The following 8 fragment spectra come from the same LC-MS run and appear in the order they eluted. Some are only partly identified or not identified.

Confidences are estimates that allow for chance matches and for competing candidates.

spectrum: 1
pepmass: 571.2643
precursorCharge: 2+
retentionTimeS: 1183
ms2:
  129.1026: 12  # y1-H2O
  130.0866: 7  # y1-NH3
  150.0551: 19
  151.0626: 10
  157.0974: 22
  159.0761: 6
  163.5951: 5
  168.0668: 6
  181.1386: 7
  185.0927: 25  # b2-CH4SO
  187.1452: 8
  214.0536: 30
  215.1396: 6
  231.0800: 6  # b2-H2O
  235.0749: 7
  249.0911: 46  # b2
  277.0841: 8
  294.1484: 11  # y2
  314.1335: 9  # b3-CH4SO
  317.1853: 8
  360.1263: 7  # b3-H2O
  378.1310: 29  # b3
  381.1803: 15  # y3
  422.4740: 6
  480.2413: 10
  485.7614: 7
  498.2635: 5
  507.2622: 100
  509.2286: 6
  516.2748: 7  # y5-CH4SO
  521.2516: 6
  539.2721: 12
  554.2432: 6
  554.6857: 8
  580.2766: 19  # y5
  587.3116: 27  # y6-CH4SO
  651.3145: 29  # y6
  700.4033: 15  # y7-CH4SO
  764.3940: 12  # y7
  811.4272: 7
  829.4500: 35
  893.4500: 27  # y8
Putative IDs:
* TM[+15.9949]ELAAQSM[+15.9949]K	confident
Modified residues: oxidation on M2 and oxidation on M9
Molecular formula: C45H80N12O18S2
From protein: Charged multivesicular body protein 4a (CHMP4A, Q9BY43)
Neutral mass: 1140.514 Da
Residues the ladder does not order: T1-M2, A6-Q7, M9-K10

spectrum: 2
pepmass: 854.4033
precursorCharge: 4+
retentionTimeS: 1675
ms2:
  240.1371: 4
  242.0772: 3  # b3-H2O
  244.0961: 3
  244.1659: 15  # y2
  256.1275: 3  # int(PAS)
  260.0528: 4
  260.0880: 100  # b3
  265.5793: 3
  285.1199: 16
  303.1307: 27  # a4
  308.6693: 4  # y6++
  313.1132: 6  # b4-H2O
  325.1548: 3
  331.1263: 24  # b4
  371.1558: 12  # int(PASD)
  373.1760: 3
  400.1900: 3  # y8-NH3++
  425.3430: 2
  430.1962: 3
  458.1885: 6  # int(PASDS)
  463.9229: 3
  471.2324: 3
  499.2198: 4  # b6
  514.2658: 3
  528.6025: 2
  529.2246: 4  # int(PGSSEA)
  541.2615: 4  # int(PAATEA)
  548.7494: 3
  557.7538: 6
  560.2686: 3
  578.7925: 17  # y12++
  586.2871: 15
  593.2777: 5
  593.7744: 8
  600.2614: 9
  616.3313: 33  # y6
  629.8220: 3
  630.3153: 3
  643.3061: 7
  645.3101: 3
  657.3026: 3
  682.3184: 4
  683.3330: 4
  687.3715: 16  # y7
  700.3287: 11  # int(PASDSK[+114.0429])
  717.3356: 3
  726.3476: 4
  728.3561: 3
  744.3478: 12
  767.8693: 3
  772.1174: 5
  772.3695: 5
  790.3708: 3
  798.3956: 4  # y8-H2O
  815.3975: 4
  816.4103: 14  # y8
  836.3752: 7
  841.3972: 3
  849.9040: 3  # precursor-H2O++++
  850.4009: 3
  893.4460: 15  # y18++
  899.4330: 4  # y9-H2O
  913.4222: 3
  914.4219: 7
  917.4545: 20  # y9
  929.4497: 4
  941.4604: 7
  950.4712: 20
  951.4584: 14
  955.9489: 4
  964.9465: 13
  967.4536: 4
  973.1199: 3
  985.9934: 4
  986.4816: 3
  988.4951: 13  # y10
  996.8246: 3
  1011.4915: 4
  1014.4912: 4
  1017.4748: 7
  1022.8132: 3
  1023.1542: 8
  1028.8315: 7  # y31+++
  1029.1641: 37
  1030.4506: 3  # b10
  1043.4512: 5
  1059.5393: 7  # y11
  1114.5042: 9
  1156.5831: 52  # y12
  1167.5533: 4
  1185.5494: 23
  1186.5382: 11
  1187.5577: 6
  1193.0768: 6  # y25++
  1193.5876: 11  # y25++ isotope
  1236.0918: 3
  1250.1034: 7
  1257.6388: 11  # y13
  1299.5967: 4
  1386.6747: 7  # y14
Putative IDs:
* SDGAPASDSK[+114.0429]PGSSEAAPSSKETPAATEAPSSTPK	fairly confident
* SDGAPASDSKPGSSEAAPSSK[+114.0429]ETPAATEAPSSTPK	doubtful
The site of the modification is ambiguous.
Modified residues: a diglycine remnant of ubiquitin on K10
Molecular formula: C139H224N40O60
From protein: Brain acid soluble protein 1 (BASP1, P80723)
Neutral mass: 3413.584 Da
Residues the ladder does not order: S1-G3, P5-A6, S7-K10, P11-A17, P18-K21, P30-T33, P34-K35

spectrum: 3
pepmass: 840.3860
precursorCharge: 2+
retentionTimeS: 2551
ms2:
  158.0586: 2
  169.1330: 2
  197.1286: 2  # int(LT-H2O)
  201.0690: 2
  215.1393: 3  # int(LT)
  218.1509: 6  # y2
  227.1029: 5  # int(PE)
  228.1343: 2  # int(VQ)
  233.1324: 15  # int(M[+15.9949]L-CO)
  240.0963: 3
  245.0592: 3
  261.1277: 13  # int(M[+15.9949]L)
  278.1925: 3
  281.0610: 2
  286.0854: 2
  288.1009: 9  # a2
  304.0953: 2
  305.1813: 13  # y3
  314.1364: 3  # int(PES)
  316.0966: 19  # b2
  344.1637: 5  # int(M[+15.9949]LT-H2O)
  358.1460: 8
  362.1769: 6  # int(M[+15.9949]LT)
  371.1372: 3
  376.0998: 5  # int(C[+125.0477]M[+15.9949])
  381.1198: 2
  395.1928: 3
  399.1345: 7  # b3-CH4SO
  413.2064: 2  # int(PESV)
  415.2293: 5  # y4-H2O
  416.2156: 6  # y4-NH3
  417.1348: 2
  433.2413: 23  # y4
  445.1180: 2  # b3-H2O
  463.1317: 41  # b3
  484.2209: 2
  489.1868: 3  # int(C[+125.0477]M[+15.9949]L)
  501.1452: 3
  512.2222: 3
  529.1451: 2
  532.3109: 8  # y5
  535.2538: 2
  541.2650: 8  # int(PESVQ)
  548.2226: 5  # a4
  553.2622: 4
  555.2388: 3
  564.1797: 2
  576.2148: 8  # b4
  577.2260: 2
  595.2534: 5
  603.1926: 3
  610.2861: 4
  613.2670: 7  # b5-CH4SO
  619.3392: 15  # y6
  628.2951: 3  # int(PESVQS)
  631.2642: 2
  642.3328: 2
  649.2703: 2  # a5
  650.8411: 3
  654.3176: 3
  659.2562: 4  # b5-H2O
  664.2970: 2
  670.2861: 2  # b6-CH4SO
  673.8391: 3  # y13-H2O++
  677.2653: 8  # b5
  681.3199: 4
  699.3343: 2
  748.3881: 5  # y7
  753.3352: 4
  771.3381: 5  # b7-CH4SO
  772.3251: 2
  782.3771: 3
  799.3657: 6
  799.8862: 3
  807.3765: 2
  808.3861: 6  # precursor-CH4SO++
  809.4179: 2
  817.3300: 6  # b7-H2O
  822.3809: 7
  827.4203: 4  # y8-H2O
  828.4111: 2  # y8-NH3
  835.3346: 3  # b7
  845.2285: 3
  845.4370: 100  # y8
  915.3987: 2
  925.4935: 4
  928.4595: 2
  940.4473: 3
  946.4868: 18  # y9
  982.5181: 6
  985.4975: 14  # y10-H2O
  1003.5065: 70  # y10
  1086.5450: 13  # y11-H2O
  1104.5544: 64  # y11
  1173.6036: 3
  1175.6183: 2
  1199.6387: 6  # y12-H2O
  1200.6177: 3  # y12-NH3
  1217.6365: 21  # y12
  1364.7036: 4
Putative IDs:
* SC[+125.0477]M[+15.9949]LTGTPESVQSAK	fairly confident
From protein: Far upstream element-binding protein 1 (FUBP1, Q96AE4)
Neutral mass: 1678.757 Da

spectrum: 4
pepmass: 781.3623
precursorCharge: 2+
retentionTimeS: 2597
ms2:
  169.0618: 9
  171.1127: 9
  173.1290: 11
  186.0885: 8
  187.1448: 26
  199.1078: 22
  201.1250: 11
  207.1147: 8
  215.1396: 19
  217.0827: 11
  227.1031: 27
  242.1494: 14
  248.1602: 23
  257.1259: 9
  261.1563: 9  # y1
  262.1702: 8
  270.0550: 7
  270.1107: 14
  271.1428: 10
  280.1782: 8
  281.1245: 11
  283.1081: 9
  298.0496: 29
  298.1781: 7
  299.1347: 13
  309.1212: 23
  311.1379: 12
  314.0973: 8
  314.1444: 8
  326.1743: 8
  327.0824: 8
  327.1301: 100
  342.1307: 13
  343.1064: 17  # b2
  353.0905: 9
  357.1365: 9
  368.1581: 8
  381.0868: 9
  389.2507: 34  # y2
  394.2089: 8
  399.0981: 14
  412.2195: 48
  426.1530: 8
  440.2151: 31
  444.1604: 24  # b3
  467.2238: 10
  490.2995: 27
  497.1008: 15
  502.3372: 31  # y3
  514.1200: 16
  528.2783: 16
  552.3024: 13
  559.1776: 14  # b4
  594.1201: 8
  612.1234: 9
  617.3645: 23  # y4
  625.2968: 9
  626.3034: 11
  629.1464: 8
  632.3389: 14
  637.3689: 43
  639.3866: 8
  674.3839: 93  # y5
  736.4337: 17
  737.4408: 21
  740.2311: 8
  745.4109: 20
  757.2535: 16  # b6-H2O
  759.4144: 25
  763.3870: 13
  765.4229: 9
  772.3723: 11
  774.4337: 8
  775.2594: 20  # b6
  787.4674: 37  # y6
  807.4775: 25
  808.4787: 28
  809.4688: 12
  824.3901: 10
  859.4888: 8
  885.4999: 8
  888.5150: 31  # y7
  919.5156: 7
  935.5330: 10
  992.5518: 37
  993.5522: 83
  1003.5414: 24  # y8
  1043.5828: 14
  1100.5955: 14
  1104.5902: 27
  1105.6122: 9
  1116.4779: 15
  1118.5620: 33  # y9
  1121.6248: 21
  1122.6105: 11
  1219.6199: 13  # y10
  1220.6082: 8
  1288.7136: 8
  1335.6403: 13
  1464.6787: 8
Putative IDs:
* C[+125.0477]NTDDTIGDLKK[+114.0429]	leaning
* C[+125.0477]NTDDTIGDLK[+114.0429]K	doubtful
The site of the modification is ambiguous.
From protein: Ubiquitin-like protein 5 (UBL5, Q9BZL1)
Neutral mass: 1560.710 Da

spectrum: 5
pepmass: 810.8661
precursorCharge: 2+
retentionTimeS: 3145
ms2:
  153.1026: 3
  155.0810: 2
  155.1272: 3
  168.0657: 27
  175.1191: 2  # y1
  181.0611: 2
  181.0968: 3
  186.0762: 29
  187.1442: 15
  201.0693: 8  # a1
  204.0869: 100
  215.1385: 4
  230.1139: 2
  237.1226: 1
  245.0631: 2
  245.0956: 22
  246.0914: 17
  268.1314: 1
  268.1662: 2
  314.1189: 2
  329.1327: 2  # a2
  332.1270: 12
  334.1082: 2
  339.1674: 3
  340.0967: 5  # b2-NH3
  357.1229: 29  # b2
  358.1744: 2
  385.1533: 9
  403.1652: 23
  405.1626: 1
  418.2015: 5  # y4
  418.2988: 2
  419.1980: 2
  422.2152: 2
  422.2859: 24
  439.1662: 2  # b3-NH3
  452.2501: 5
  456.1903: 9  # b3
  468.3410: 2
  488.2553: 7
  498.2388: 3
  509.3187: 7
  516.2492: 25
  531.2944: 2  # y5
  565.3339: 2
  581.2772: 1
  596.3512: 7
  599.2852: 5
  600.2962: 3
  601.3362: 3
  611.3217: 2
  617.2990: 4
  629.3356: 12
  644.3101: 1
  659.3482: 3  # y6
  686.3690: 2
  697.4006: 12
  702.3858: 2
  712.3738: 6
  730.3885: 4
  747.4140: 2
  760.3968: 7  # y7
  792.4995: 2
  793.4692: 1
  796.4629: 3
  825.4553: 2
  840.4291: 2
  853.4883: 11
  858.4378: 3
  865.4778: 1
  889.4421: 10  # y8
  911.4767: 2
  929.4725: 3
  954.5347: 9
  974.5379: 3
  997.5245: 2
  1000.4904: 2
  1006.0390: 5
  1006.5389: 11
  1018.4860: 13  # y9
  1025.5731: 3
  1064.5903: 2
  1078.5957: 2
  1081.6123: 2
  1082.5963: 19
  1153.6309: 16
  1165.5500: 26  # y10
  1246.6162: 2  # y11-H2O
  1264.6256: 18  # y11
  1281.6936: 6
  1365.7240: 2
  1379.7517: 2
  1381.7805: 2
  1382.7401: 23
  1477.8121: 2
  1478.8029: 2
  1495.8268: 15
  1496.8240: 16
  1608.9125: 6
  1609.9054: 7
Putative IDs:
* C[+125.0477]QVFEETQIGGER	fairly confident
From protein: T-complex protein 1 subunit eta (CCT7, Q99832)
Neutral mass: 1619.718 Da

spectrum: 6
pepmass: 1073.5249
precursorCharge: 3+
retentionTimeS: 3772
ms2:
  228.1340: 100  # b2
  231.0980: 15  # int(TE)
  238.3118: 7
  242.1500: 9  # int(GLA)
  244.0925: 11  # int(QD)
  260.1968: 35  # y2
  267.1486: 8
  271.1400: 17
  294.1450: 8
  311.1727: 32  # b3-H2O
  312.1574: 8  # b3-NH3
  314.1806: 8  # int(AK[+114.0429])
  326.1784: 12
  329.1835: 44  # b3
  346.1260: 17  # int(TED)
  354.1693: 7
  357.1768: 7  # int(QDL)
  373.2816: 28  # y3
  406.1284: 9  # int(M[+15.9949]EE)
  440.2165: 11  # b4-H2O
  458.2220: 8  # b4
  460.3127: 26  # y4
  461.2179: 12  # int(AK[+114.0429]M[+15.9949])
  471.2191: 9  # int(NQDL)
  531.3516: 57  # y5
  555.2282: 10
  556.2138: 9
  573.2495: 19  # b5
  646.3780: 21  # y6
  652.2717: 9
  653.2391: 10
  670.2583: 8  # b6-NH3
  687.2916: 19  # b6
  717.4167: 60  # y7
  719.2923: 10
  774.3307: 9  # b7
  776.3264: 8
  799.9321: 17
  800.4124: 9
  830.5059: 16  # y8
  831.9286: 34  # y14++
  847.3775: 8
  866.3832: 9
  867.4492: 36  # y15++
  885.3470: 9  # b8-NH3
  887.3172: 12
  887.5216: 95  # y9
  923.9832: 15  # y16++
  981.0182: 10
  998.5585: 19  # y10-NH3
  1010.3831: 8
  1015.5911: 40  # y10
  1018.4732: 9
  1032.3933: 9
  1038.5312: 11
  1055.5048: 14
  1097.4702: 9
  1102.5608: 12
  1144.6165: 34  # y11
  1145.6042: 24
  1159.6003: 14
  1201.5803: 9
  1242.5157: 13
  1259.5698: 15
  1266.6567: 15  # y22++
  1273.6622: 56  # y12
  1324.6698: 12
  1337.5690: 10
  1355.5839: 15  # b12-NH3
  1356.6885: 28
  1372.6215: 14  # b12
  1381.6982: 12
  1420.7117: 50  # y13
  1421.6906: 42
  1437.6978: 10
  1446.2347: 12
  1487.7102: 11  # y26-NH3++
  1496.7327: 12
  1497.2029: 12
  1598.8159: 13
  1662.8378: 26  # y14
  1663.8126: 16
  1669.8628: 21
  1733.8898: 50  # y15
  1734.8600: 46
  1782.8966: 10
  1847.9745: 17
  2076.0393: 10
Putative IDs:
* NLTEDNSQNQDLIAK[+114.0429]M[+15.9949]EEQGLADASLLK	confident
Modified residues: a diglycine remnant of ubiquitin on K15 and oxidation on M16
Molecular formula: C132H220N38O53S
From protein: Ataxin-10 (ATXN10, Q9UBB4)
Neutral mass: 3217.553 Da
Residues the ladder does not order: N1-L2, Q8-L12, L27-K28

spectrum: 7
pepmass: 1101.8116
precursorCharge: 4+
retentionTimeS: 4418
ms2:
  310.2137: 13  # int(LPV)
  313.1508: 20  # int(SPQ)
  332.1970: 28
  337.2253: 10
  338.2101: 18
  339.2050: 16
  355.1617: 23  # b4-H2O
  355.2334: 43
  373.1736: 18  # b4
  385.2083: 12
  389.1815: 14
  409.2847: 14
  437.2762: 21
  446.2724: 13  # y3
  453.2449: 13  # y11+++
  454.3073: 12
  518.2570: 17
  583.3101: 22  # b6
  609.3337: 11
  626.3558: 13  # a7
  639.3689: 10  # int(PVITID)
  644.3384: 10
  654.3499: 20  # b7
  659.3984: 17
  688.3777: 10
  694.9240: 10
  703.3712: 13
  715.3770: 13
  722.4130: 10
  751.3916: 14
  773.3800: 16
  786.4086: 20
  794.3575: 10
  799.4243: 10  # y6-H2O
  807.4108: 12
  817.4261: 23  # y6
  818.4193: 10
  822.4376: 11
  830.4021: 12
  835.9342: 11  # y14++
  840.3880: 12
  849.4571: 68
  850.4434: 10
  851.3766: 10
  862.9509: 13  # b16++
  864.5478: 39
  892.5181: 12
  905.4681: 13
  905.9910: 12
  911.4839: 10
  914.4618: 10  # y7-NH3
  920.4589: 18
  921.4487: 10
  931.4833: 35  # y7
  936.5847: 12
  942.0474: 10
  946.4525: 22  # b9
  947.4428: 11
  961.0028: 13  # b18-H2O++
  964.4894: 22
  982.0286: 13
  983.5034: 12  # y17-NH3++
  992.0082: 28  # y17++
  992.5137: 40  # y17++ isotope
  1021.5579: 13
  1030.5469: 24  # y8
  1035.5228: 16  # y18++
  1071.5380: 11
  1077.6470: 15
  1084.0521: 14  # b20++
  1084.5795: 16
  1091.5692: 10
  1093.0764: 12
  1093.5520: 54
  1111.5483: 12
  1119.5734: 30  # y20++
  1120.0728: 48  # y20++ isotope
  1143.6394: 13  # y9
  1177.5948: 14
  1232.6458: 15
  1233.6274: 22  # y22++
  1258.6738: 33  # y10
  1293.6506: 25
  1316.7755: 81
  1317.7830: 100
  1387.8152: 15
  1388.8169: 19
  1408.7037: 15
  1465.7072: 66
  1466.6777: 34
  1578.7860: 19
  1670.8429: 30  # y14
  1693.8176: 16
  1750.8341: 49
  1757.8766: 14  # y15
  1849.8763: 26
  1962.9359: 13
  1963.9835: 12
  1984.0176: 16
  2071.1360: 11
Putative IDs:
* IGSDPLAYEPKEDLPVITIDPASPQSPESVDLVNEELK[+114.0429]GK	leaning
* IGSDPLAYEPKEDLPVITIDPASPQSPESVDLVNEELKGK[+114.0429]	doubtful
The site of the modification is ambiguous.
From protein: Sodium/hydrogen exchanger 1 (SLC9A1, P19634)
Neutral mass: 4403.217 Da

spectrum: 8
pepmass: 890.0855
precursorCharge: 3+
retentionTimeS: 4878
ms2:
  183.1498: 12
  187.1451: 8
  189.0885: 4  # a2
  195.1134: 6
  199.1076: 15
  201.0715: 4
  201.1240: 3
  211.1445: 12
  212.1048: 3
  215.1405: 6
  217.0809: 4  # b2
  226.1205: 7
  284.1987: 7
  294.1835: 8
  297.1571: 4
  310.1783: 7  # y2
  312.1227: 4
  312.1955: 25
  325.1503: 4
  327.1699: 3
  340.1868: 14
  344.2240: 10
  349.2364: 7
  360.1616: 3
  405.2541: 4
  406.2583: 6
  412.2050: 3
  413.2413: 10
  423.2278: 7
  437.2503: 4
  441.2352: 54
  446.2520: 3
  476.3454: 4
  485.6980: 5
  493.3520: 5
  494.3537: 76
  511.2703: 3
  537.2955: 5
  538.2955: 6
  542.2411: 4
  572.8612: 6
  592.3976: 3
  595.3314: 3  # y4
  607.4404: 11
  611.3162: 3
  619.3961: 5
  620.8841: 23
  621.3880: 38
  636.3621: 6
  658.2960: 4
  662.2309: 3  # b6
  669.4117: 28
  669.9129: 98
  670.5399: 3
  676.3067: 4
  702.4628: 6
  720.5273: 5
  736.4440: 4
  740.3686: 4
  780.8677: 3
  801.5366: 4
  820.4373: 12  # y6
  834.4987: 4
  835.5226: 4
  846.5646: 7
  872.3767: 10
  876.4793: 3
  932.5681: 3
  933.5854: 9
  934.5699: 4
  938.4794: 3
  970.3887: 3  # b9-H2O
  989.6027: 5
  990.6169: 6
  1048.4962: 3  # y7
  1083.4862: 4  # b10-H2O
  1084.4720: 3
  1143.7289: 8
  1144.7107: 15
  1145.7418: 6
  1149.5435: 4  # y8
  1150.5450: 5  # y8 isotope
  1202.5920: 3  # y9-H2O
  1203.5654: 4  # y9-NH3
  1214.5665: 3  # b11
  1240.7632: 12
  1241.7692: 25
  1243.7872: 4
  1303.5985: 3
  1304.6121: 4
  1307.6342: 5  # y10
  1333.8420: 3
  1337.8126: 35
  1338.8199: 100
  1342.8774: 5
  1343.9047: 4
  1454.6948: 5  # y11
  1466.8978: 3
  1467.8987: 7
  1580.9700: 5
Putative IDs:
* TDSEDNPQTLLFSATC[+125.0477]PQWVYK	fairly confident
From protein: ATP-dependent RNA helicase DDX50 (DDX50, Q9BQ39)
Neutral mass: 2667.235 Da

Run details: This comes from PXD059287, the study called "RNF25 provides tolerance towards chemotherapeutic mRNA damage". Sample origin: Homo sapiens. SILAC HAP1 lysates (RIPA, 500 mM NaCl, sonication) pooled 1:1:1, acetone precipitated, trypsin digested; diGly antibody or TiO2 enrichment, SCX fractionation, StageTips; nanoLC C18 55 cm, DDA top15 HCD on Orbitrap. Conditions of this sample: strain: HAP1; material: cells; dose: 5 µM; time: 4 hours; extract: diGly (ubiquitin remnant) peptide enrichment. Digestion protease: trypsin. These are HCD spectra acquired on Q Exactive Plus.